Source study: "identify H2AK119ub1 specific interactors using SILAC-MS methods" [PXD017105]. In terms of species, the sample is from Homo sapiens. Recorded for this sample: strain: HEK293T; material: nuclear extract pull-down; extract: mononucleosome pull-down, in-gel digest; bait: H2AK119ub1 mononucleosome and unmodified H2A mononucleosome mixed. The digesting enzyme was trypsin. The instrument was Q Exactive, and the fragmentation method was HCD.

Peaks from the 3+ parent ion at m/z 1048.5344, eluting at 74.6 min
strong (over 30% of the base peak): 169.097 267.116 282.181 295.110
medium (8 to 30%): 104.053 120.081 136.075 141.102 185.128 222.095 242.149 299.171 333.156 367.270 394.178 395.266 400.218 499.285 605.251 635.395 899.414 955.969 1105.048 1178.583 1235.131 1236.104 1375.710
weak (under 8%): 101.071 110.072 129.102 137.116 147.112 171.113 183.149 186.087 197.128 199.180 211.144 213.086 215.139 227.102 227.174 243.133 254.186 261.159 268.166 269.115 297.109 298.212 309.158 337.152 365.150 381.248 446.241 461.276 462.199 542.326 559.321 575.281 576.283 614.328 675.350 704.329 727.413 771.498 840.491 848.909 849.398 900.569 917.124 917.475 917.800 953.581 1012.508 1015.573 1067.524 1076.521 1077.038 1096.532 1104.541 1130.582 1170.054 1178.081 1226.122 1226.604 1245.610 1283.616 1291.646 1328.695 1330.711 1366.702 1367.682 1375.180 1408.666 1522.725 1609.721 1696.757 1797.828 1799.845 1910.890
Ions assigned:
ion	m/z
y1 +R[Label:13C(6)15N(4)]	185.13
y2 +G	242.15
y3 +G	299.17
y4 +T	400.22
y5 +V	499.29
y6 +K[Label:13C(6)15N(2)]	635.40
y7 +K[Label:13C(6)15N(2)]	771.50
y9 +DE	1015.57
y10 +D	1130.58
y11 +D	1245.61
y12 +Y	1408.67
y13 +N	1522.73
y15²⁺ +SS	848.91
y16 +T	1797.83
y16²⁺	899.41
y17²⁺ +L	955.97
y18²⁺ +L	1012.51
y19²⁺ +Q	1076.52
y20²⁺ +G	1105.05
y21²⁺ +F	1178.58
y22²⁺ +I	1235.13
y23²⁺ +L	1291.65
y25²⁺ +PA	1375.71
y25³⁺	917.48
b2 +MY	295.11
b3 +V	394.18
b6 +PAL	675.35
y19-H2O²⁺	1067.52
y20-NH3²⁺	1096.53
y21-NH3²⁺	1170.05
y22-H2O²⁺	1226.12
y22-NH3²⁺	1226.60
y25-H2O²⁺	1366.70
a2	267.12
int. PA-CO	141.10
int. PA	169.10
int. GQ	186.09
int. VP	197.13
int. LI-CO	199.18
int. LT	215.14
int. LI	227.17
int. IF	261.16
int. VPA	268.17
int. PAL	282.18
int. ALI	298.21
int. FGQ	333.16
int. VPAL	381.25
int. PALI	395.27
int. IFGQ	446.24
immonium Q	101.07
immonium M	104.05
immonium F	120.08
immonium Y	136.08
Peptide call: MYVPALIFGQLLTSSNYDDDEK[Label:13C(6)15N(2)]K[Label:13C(6)15N(2)]VTGGR[Label:13C(6)15N(4)] (prob. 99%)
Calculated mass: 3142.5855 Da
Mass error: -1.3 ppm
Matched intensity: 78%
Bond coverage: 23 of 27
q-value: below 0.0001
Source protein: DNA topoisomerase 2-alpha (TOP2A, P11388)
Species: Homo sapiens
Observed mass: 3142.581 Da